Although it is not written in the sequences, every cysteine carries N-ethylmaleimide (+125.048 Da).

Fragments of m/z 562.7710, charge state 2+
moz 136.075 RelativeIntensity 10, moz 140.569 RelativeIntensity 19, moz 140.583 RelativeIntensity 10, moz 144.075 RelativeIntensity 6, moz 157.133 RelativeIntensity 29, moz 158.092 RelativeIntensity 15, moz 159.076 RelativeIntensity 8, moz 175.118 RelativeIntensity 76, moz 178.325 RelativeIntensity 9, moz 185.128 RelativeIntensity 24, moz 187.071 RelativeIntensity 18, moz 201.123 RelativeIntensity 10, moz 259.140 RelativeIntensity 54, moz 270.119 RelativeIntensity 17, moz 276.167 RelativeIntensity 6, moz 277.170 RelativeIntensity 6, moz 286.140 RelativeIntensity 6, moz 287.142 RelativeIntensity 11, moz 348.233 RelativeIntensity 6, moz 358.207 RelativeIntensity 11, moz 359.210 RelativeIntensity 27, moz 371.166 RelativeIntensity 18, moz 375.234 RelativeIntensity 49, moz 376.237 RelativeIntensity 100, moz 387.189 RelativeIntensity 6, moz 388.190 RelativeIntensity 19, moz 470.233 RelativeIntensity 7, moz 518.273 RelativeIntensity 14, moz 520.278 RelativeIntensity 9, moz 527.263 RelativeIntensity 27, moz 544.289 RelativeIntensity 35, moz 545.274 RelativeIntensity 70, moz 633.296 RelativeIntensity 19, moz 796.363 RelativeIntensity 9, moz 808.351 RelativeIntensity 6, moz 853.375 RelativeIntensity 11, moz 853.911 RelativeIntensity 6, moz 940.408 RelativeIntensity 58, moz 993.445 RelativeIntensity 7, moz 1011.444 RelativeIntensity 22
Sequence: IASGYYVTHN [99%]
Mods: none
Monoisotopic mass: 1123.5298 Da
Error: -2.1 ppm
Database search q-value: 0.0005
Specificity: one end was not made by the enzyme
Residues whose order the peaks leave open: H9-N10
Interpreted peaks: [(270.12, "y2+"), (371.17, "y3+"), (470.23, "y4+"), (633.30, "y5+"), (796.36, "y6+"), (853.38, "y7+"), (940.41, "y8+"), (1011.44, "y9+"), (185.13, "b2+"), (993.45, "y9-H2O+"), (157.13, "a2+"), (136.08, "Y immonium")]

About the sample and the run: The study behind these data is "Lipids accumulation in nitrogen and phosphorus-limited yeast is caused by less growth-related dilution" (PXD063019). Species listed for the study: Yarrowia lipolytica and Rhodotorula toruloides. Conditions of this sample: strain: IFO0880; material: cells; method: label-free data-dependent acquisition, Orbitrap Fusion Lumos. Enzyme: trypsin. Fragmentation technique: HCD.